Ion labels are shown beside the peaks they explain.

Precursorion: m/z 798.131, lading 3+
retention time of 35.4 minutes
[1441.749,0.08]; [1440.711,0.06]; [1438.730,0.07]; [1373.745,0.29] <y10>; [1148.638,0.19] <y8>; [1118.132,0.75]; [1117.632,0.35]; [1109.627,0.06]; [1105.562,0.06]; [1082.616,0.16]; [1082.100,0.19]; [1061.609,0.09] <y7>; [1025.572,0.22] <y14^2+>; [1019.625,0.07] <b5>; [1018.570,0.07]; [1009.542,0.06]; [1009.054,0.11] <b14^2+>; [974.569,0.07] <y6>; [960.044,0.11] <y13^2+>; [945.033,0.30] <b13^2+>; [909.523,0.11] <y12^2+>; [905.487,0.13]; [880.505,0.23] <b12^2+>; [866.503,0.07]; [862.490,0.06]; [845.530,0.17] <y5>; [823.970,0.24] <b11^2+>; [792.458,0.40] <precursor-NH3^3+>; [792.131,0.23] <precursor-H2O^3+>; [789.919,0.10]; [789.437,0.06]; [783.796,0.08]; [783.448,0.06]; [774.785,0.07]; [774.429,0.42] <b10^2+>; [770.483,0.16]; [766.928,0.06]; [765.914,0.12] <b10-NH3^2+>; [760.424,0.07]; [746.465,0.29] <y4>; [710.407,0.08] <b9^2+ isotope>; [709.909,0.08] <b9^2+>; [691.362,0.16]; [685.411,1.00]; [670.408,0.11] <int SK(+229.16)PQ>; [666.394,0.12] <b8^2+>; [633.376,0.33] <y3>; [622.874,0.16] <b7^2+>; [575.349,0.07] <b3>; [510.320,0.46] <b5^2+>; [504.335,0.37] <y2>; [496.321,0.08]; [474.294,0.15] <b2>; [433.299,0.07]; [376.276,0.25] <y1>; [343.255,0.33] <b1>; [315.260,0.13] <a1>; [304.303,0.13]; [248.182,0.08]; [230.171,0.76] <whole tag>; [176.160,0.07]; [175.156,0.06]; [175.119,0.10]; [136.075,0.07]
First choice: (+229.16)-LMTSK(+229.16)PQSSEVLEQK(+229.16), probability 99%
Elemental formula: C96[13C]12H185N22[15N]3O32S; Intensity explained: 60%; Bond coverage: 12 of 14; Source protein: NADH:ubiquinone oxidoreductase subunit V3 (Ndufv3, G3V644); Organism: Rattus norvegicus; Neutral mass: 2391.371 Da

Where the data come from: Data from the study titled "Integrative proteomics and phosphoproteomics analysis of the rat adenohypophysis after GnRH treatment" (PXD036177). Sample: Rattus norvegicus. Conditions of this sample: material: adenohypophysis; multiplexed conditions: negative control and GnRH (gonadorelin) treated. Enzyme used for proteolysis: trypsin. The mass spectrometer used was Q Exactive HF, with HCD as the fragmentation method.